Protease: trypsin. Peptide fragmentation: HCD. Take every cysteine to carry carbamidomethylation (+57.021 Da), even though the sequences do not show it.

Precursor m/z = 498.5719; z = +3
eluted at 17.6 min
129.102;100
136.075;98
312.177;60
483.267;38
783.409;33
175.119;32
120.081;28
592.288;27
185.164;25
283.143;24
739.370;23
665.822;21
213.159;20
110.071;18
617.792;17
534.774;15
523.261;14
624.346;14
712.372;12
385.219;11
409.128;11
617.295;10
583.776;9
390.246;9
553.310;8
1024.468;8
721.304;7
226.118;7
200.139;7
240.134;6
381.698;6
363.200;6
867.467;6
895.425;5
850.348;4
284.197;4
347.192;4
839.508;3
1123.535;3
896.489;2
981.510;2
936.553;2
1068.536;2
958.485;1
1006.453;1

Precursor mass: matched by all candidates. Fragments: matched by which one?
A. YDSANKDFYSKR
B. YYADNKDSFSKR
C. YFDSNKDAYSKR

Option C: YFDSNKDAYSKR. Number of matched b and y ions: 4 for A, 7 for B and 11 for C.

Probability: 99%
Fragment ions: 175.12 (y1 +R), 390.25 (y3 +SK), 553.31 (y4 +Y), 624.35 (y5 +A), 739.37 (y6 +D), 867.47 (y7 +K), 981.51 (y8 +N), 1068.54 (y9 +S), 534.77 (y9++), 592.29 (y10++ +D), 665.82 (y11++ +F), 583.78 (y10-NH3++), 283.14 (a2), 120.08 (imm(F)), 136.08 (imm(Y))